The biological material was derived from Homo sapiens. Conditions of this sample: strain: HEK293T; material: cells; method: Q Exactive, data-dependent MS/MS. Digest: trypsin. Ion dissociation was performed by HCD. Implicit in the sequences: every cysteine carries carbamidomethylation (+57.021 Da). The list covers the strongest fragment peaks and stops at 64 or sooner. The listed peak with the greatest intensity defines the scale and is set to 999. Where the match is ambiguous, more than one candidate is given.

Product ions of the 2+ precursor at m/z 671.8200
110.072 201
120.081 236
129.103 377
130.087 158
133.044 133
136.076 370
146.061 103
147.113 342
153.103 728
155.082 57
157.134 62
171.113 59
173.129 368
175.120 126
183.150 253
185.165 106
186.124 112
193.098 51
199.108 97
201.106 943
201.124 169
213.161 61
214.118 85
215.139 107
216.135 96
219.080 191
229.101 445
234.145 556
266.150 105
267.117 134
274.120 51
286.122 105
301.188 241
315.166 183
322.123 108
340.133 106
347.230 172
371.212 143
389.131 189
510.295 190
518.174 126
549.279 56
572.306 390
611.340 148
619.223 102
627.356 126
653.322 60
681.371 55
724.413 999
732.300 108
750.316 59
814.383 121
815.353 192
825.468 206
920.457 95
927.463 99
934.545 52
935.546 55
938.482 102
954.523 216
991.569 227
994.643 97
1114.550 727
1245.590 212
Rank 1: PMCETLTYISK, probability 90%
Elemental formula: C58H95N13O19S2; Calculated monoisotopic mass: 1341.6309 Da; Precursor error: -4.0 ppm; Share of listed intensity explained: 51%; Bonds covered: 10 of 10; Protein's organism: Homo sapiens; Observed mass: 1341.625 Da; Order not fixed by the main ion series: none
Assigned peaks:
  147.11 y1
  234.15 y2
  347.23 y3
  510.30 y4
  611.34 y5
  825.47 y7
  954.52 y8
  1114.55 y9
  1245.59 y10
  229.10 b2
  389.13 b3
  518.17 b4
  619.22 b5
  732.30 b6
  129.10 y1-H2O
  130.09 y1-NH3
  216.14 y2-H2O
  815.35 b7-H2O
  201.11 a2
  173.13 internal-IS-CO
  201.12 internal-IS
  215.14 internal-TL
  133.04 imm(C(cam))
  136.08 imm(Y)